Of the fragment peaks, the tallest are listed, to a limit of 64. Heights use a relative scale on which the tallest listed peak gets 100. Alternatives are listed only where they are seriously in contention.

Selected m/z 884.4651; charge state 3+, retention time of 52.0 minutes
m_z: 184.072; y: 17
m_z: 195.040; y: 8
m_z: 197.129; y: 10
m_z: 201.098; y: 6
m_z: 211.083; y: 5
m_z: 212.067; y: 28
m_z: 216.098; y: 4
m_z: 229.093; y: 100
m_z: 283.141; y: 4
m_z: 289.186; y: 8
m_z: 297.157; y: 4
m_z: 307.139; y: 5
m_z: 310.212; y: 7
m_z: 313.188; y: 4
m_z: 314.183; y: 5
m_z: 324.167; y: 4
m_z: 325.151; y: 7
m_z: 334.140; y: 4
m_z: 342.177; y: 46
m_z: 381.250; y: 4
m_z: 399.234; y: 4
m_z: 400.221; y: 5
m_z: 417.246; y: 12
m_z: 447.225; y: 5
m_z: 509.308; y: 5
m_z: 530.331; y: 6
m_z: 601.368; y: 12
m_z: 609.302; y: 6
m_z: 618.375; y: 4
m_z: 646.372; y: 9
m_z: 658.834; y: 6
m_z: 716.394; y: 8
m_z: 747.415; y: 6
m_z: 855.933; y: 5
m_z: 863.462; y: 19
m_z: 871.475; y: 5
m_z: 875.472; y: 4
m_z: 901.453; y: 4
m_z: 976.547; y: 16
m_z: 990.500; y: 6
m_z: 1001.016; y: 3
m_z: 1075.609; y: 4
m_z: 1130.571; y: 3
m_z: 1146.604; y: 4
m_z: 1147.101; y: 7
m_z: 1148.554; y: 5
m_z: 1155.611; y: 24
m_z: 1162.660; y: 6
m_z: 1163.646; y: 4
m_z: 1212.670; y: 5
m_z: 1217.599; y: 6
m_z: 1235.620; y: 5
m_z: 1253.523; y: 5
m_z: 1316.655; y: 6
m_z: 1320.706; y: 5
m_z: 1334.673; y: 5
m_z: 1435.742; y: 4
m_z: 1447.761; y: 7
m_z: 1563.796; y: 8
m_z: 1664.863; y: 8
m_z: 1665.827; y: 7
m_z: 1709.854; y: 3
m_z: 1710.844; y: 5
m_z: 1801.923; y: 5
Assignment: NNIPVIAQHTGADSASVIFDAIQAAK
Certainty: 99%
Chemical formula: C116H187N33O38; Share of listed intensity explained: 74%; Backbone bonds with an ion: 17 of 25; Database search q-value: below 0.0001; Neutral mass: 2650.373 Da
Peak annotations:
229.09,b2+
342.18,b3+
212.07,b2-NH3+
1155.61,y23++
863.46,y8+
976.55,y9+
601.37,y6+
417.25,y4+
197.13,PV internal
646.37,PVIAQH internal
289.19,y3+
1563.80,y16+
1664.86,y17+
716.39,y7+
325.15,b3-NH3+
310.21,IPV internal
1147.10,y23-NH3++
201.10,a2+
530.33,y5+
1162.66,y11+
1801.92,y18+
314.18,a3+
1320.71,y13+
400.22,y4-NH3+
509.31,PVIAQ internal
447.23,IFDA internal
211.08,b2-H2O+
381.25,PVIA internal
324.17,b3-H2O+
1146.60,y23-H2O++
901.45,y18++
1435.74,y14+
399.23,y4-H2O+
334.14,FDA internal
1075.61,y10+
313.19,IAQ internal
1001.02,y20++

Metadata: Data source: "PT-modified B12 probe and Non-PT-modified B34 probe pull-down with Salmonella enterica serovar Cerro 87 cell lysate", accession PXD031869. The sample was obtained from Salmonella enterica subsp. enterica serovar Cerro. Sample conditions: strain: Cerro 87; material: cell lysate pull-down; medium: LB; treatment: PT-modified DNA probe B12 pull-down. The sample was digested using trypsin. Measurements were performed with Q Exactive as the instrument.